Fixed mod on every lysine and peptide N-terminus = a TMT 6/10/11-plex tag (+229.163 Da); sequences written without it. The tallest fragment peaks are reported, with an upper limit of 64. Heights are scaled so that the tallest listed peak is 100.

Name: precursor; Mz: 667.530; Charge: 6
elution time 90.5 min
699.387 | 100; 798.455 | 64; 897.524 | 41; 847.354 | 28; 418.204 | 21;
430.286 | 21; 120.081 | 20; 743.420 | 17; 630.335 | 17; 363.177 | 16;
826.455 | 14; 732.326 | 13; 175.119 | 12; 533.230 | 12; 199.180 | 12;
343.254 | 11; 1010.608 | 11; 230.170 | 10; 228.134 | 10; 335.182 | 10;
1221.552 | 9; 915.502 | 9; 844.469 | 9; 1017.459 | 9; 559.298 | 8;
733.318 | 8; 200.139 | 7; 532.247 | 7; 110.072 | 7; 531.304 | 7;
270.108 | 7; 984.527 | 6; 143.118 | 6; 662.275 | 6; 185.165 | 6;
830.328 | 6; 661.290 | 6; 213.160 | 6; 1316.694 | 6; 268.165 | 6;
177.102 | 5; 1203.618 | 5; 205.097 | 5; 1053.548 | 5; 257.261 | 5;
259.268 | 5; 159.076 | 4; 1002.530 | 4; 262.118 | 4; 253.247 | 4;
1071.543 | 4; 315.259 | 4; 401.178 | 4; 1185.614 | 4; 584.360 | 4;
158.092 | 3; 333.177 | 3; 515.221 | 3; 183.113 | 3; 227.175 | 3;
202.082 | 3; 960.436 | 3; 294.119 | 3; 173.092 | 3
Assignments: 699.39: b5, 798.46: b6, 897.52: b7, 847.35: y7, 418.20: y3, 430.29: b2, 120.08: imm. F, 363.18: int(PAGH), 732.33: y6, 175.12: y1, 199.18: int(II-28), 343.25: b1, 1010.61: b8, 230.17: whole tag, 228.13: int(NL), 1221.55: y11, 1017.46: y9, 559.30: int(PAGHPV), 200.14: int(NL-28), 532.25: y4, 110.07: imm. H, 270.11: int(PGD), 185.17: int(VI-28), 830.33: y7-17, 661.29: y5, 213.16: int(VI), 268.17: int(PVA), 177.10: int(GF-28), 205.10: int(GF), 159.08: int(AS), 262.12: int(GFG), 315.26: a1, 401.18: y3-17, 584.36: b4, 158.09: y1-17, 515.22: y4-17, 227.18: int(II), 202.08: int(SN), 960.44: y8, 173.09: int(TA)
Best match: LSPGDVVIIPAGHPVAITASSNLNLLGFGIN(deam)AENNER
Chance of being right: 0.60
Competing matches: LSPGDVVIIPAGHPVAITASSNLNLLGFGINAEN(deam)NER (0.25)
The site of the modification is ambiguous.
Protein's organism: Pisum sativum

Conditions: Derived from Lathyrus oleraceus subsp. oleraceus. Conditions of this sample: material: seed protein isolate. Proteins were digested with trypsin. MS instrument: Q Exactive.